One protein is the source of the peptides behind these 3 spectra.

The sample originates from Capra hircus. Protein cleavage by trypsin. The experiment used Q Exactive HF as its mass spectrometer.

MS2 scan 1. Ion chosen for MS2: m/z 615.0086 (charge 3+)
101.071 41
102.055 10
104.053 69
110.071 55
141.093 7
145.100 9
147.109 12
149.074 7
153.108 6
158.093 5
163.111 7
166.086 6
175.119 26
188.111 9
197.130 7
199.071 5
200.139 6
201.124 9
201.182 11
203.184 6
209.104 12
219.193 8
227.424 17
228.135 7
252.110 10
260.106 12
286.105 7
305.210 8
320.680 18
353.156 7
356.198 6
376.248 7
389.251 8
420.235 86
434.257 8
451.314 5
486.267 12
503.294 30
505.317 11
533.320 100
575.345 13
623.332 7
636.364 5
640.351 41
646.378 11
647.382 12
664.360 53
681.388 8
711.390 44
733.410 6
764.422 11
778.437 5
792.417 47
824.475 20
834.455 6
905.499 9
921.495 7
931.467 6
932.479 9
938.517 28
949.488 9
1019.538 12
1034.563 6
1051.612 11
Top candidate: [iTRAQ8plex]-N[Deamidated]LMQLNLAHNTLR
Estimated probability: 0.99
Peak labels:
101.071 41 Q immonium
102.055 10 unassigned
104.053 69 M immonium
110.071 55 H immonium
141.093 7 unassigned
145.100 9 unassigned
147.109 12 unassigned
149.074 7 unassigned
153.108 6 unassigned
158.093 5 y1-NH3
163.111 7 unassigned
166.086 6 unassigned
175.119 26 y1
188.111 9 unassigned
197.130 7 unassigned
199.071 5 unassigned
200.139 6 internal-LN-CO
201.124 9 unassigned
201.182 11 unassigned
203.184 6 unassigned
209.104 12 internal-AH
219.193 8 unassigned
227.424 17 unassigned
228.135 7 internal-LN
252.110 10 internal-HN
260.106 12 internal-MQ
286.105 7 unassigned
305.210 8 cleaved tag
320.680 18 y5²⁺
353.156 7 internal-HNT
356.198 6 y6²⁺
376.248 7 unassigned
389.251 8 y3
420.235 86 b1
434.257 8 unassigned
451.314 5 unassigned
486.267 12 y4-NH3
503.294 30 y4
505.317 11 unassigned
533.320 100 b2
575.345 13 unassigned
623.332 7 y5-NH3
636.364 5 a3
640.351 41 y5
646.378 11 unassigned
647.382 12 unassigned
664.360 53 b3
681.388 8 unassigned
711.390 44 y6
733.410 6 unassigned
764.422 11 a4
778.437 5 unassigned
792.417 47 b4
824.475 20 y7
834.455 6 unassigned
905.499 9 b5
921.495 7 y8-NH3
931.467 6 unassigned
932.479 9 unassigned
938.517 28 y8
949.488 9 unassigned
1019.538 12 b6
1034.563 6 y9-NH3
1051.612 11 y9

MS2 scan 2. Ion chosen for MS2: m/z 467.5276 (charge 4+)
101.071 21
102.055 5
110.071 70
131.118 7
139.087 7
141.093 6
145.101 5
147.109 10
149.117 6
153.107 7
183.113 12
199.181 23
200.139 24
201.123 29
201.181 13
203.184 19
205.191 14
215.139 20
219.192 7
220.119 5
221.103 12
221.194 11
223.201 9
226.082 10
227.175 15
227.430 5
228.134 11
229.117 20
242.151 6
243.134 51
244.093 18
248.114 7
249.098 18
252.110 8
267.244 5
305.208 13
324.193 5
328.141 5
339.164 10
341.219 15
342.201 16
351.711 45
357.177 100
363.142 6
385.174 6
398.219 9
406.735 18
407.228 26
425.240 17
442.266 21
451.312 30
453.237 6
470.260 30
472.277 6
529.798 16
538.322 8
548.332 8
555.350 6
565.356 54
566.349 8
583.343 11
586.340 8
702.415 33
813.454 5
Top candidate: LENLLLLDLQHNK[iTRAQ8plex]
Estimated probability: 0.99
Peak labels:
101.071 21 Q immonium
102.055 5 E immonium
110.071 70 H immonium
131.118 7 unassigned
139.087 7 unassigned
141.093 6 unassigned
145.101 5 unassigned
147.109 10 unassigned
149.117 6 unassigned
153.107 7 unassigned
183.113 12 unassigned
199.181 23 internal-LL-CO
200.139 24 internal-NL-CO
201.123 29 internal-LD-CO
201.181 13 unassigned
203.184 19 unassigned
205.191 14 unassigned
215.139 20 a2
219.192 7 unassigned
220.119 5 unassigned
221.103 12 unassigned
221.194 11 unassigned
223.201 9 unassigned
226.082 10 internal-EN-H2O
227.175 15 internal-LL
227.430 5 unassigned
228.134 11 internal-NL
229.117 20 internal-LD
242.151 6 internal-LQ
243.134 51 b2
244.093 18 internal-EN
248.114 7 unassigned
249.098 18 unassigned
252.110 8 internal-HN
267.244 5 unassigned
305.208 13 unassigned
324.193 5 unassigned
328.141 5 unassigned
339.164 10 b3-H2O
341.219 15 internal-NLL
342.201 16 internal-LLD
351.711 45 y3²⁺
357.177 100 b3
363.142 6 unassigned
385.174 6 unassigned
398.219 9 unassigned
406.735 18 unassigned
407.228 26 y4-NH3²⁺
425.240 17 unassigned
442.266 21 a4
451.312 30 y1
453.237 6 b4-NH3
470.260 30 b4
472.277 6 y5²⁺
529.798 16 y6²⁺
538.322 8 unassigned
548.332 8 y2-NH3
555.350 6 a5
565.356 54 y2
566.349 8 unassigned
583.343 11 b5
586.340 8 y7²⁺
702.415 33 y3
813.454 5 y4-NH3

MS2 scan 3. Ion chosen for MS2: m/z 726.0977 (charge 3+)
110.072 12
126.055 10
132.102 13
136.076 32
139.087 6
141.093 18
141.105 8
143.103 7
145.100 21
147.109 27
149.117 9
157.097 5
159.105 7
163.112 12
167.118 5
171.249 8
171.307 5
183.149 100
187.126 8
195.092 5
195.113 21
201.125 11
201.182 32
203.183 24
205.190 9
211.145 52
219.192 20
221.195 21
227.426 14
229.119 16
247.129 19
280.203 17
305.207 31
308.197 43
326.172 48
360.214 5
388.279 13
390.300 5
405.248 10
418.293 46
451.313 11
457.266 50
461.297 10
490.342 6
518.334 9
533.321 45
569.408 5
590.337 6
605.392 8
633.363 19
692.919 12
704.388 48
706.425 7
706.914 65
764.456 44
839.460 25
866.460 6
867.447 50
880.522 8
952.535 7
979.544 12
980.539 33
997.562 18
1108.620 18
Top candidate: [iTRAQ8plex]-LDGNYLK[iTRAQ8plex]PPIPLDL
Estimated probability: 0.99
Peak labels:
110.072 12 unassigned
126.055 10 unassigned
132.102 13 y1
136.076 32 Y immonium
139.087 6 unassigned
141.093 18 unassigned
141.105 8 unassigned
143.103 7 unassigned
145.100 21 unassigned
147.109 27 unassigned
149.117 9 unassigned
157.097 5 unassigned
159.105 7 unassigned
163.112 12 unassigned
167.118 5 unassigned
171.249 8 unassigned
171.307 5 unassigned
183.149 100 unassigned
187.126 8 unassigned
195.092 5 unassigned
195.113 21 unassigned
201.125 11 unassigned
201.182 32 unassigned
203.183 24 unassigned
205.190 9 unassigned
211.145 52 unassigned
219.192 20 unassigned
221.195 21 unassigned
227.426 14 unassigned
229.119 16 y2-H2O
247.129 19 y2
280.203 17 unassigned
305.207 31 unassigned
308.197 43 internal-PPI
326.172 48 internal-PLD
360.214 5 y3
388.279 13 unassigned
390.300 5 a1
405.248 10 internal-PPIP
418.293 46 b1
451.313 11 unassigned
457.266 50 y4
461.297 10 unassigned
490.342 6 unassigned
518.334 9 internal-PPIPL
533.321 45 b2
569.408 5 unassigned
590.337 6 b3
605.392 8 unassigned
633.363 19 internal-PPIPLD
692.919 12 unassigned
704.388 48 b4
706.425 7 unassigned
706.914 65 b7²⁺
764.456 44 y7
839.460 25 a5
866.460 6 unassigned
867.447 50 b5
880.522 8 unassigned
952.535 7 a6
979.544 12 unassigned
980.539 33 b6
997.562 18 unassigned
1108.620 18 unassigned

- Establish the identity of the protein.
  Proline and arginine rich end leucine rich repeat protein (PRELP, A0A8C2R371).

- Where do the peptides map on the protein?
  LENLLLLDLQHNK (235-247), NLMQLNLAHNTLR (263-275), LDGNYLKPPIPLDL (398-411).

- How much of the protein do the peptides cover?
  Of the 423 residues in the protein, the peptides cover 40, or 9%.